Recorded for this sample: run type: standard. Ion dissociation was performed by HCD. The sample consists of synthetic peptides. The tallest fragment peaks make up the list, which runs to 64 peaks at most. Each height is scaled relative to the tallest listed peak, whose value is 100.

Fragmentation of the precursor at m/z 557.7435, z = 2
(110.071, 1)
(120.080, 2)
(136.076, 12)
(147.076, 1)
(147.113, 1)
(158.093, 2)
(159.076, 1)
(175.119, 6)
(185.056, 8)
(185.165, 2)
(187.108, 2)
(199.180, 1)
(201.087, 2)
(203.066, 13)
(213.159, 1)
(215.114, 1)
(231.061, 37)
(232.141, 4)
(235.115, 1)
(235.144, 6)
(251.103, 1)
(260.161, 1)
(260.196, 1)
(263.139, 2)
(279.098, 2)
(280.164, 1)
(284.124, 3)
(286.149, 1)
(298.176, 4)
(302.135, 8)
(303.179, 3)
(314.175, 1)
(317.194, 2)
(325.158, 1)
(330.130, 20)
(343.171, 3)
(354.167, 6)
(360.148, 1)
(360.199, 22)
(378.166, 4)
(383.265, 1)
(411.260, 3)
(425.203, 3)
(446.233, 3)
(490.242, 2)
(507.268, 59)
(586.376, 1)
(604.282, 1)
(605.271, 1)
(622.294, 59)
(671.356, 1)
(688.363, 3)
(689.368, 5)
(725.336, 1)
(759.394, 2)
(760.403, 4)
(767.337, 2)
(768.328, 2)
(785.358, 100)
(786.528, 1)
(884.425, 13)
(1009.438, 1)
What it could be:
1. DDVYDFGAGR 0.99
Modified residues: none
Monoisotopic mass: 1113.4727 Da
Mass error: -0.2 ppm
Bond coverage: 8 of 9
Measured neutral mass: 1113.472 Da
Ion assignments: 120.080 [imm F], 136.076 [imm Y], 158.093 [y1-NH3], 175.119 [y1], 203.066 [a2], 215.114 [y2-NH3], 231.061 [b2], 232.141 [y2], 235.144 [int. VY-CO], 251.103 [int. YD-CO], 263.139 [int. VY], 279.098 [int. YD], 286.149 [y3-NH3], 302.135 [a3], 303.179 [y3], 330.130 [b3], 343.171 [y4-NH3], 360.199 [y4], 378.166 [int. DVY], 490.242 [y5-NH3], 507.268 [y5], 604.282 [y6-H2O], 605.271 [y6-NH3], 622.294 [y6], 768.328 [y7-NH3], 785.358 [y7], 884.425 [y8]